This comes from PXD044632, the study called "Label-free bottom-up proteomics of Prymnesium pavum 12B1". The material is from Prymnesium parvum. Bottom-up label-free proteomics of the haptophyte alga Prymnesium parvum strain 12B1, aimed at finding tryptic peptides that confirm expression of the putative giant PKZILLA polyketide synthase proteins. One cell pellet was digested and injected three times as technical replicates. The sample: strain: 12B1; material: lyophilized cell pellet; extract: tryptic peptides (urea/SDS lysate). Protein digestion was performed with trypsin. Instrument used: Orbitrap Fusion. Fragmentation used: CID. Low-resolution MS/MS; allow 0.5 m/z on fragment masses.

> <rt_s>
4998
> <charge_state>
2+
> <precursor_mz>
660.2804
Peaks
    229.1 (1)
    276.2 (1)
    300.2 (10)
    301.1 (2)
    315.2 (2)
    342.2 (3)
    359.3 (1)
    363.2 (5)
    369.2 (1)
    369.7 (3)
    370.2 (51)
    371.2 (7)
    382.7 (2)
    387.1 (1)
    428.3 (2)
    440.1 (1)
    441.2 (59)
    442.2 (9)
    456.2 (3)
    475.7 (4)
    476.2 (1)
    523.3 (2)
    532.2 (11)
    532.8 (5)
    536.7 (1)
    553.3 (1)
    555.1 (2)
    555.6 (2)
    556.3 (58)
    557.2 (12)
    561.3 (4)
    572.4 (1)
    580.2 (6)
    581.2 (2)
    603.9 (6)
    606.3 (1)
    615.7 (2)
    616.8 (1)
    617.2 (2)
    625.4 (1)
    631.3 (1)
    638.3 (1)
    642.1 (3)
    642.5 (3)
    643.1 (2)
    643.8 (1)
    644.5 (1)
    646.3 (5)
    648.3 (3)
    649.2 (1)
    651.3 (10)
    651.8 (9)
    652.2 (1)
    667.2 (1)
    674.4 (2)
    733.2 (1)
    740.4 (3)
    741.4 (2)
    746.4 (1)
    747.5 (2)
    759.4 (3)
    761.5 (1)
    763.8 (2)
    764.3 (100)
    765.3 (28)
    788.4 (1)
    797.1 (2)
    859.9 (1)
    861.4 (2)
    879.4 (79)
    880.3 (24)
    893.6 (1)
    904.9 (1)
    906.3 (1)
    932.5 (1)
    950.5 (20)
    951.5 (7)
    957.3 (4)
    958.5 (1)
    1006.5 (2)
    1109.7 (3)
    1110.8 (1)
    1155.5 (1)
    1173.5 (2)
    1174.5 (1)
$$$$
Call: C[Pyro-carbamidomethyl]LLADPSGC[Carbamidomethyl]SEK (likely, 75%)
Ion assignments:
- 342.2: a3
- 363.2: y3
- 370.2: b3
- 371.2: b3 isotope
- 441.2: b4
- 442.2: b4 isotope
- 475.7: y9^2
- 523.3: y4
- 532.2: y10^2
- 556.3: b5
- 557.2: b5 isotope
- 580.2: y5
- 581.2: y5 isotope
- 651.3: prec-H2O^2
- 740.4: b7
- 741.4: b7 isotope
- 764.3: y7
- 765.3: y7 isotope
- 879.4: y8
- 880.3: y8 isotope
- 950.5: y9
- 951.5: y9 isotope
- 957.3: b9